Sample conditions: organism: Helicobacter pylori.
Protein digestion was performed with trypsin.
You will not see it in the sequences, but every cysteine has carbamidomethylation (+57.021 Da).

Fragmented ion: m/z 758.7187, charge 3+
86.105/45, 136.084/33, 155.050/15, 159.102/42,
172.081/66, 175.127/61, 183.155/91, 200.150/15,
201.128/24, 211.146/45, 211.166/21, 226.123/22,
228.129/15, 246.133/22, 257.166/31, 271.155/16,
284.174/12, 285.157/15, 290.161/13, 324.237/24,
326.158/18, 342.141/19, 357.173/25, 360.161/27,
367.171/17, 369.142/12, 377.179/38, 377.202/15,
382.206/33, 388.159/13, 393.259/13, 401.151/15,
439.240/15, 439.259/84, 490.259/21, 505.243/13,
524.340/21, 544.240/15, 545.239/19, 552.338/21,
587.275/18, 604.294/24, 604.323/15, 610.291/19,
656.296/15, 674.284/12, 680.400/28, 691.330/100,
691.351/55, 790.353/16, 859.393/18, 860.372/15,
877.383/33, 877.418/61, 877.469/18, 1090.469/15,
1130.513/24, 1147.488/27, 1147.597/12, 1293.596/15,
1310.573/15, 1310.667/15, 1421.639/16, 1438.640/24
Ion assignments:
377.179	y(3)
490.259	y(4)
604.294	y(5)
691.330	y(6)
877.418	y(7)
1438.640	y(12)
285.157	b(3)
382.206	b(4)
587.275	y(5)-NH3
859.393	y(7)-H2O
860.372	y(7)-NH3
1130.513	y(10)-NH3
1293.596	y(11)-NH3
1421.639	y(12)-NH3
357.173	int. DIQ
388.159	int. WSN
552.338	int. PILDI
Candidate sequences:
- GNIPILDIQYGNVWSNISDR - strong, 90%
Chemical formula: C101H156N28O32
Calculated mass: 2273.1440 Da
Precursor error: -4.3 ppm
Share of listed intensity explained: 28%
Bonds covered: 8 of 19
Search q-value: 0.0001
Observed mass: 2273.134 Da